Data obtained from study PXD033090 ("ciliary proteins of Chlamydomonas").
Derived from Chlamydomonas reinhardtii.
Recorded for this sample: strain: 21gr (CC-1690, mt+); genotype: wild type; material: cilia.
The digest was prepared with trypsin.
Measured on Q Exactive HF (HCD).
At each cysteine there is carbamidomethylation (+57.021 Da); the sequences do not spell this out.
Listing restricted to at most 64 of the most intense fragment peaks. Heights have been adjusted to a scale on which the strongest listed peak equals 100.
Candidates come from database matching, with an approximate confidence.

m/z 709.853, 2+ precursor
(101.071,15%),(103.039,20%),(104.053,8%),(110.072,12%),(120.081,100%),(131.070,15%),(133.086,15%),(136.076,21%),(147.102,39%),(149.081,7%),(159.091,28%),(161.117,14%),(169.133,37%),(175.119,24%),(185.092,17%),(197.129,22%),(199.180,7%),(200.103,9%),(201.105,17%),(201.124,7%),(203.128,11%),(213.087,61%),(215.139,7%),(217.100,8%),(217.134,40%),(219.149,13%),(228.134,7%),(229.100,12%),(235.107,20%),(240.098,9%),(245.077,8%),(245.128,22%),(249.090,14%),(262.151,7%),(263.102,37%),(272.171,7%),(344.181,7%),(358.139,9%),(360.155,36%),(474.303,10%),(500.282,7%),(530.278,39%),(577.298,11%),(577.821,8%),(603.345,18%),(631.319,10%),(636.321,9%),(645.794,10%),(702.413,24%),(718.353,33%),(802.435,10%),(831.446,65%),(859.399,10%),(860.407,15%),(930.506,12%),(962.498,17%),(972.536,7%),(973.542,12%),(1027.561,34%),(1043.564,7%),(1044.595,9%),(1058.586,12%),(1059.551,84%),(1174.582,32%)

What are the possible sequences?
1. FPDPMEVEIVSR | 0.99

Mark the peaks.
[(104.053, "immonium M"), (120.081, "immonium F"), (175.119, "y1"), (185.092, "internal PD-CO"), (201.105, "internal PM-CO"), (213.087, "internal PD"), (217.134, "a2"), (229.100, "internal PM"), (245.128, "b2"), (262.151, "y2"), (360.155, "b3"), (474.303, "y4"), (530.278, "y9²⁺"), (603.345, "y5"), (636.321, "y11²⁺"), (702.413, "y6"), (962.498, "y8"), (1059.551, "y9"), (1174.582, "y10")]

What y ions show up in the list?
y1, y2, y4, y5, y6, y8, y9, y10 and y11.